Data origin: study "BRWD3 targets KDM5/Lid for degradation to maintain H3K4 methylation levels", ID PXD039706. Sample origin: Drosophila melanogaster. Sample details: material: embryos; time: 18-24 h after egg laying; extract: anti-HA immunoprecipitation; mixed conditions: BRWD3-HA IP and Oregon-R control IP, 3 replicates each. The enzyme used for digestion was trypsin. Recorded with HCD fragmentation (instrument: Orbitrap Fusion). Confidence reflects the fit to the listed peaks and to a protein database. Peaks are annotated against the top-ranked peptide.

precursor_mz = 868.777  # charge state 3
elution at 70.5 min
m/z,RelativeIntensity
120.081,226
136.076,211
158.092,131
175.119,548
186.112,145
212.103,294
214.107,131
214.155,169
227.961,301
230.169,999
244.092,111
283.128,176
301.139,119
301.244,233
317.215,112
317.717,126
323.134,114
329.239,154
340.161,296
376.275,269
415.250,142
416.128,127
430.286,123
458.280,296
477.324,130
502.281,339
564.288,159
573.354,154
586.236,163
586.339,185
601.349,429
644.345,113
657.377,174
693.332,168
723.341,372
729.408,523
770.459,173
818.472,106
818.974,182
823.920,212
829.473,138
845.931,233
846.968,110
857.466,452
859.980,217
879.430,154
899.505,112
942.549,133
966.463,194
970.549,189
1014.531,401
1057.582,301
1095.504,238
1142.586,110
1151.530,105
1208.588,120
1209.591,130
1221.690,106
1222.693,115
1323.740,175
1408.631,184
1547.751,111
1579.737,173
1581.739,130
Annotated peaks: {"y1": 175.119, "y4": 564.288, "y5": 693.332, "y7": 879.430, "y8": 966.463, "y9": 1095.504, "y10": 1208.588, "y13": 1547.751, "b2": 415.250, "b3": 502.281, "b4": 601.349, "b5": 729.408, "b6": 857.466, "b7": 970.549, "b8": 1057.582, "y1-NH3": 158.092, "a4": 573.354, "a6": 829.473, "a7": 942.549, "internal PNQ": 340.161, "imm(F)": 120.081, "whole tag": 230.169, "y10 isotope": 1209.591}
Candidates, best first:
1. (+229.16)-GQSVQQLSPNQLESSVENFQR: 99%
Calculated mass: 2603.3142 Da; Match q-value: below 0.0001; Neutral mass: 2603.309 Da; Residues whose order the peaks leave open: G1-Q2, P9-Q11, S15-V16, N18-Q20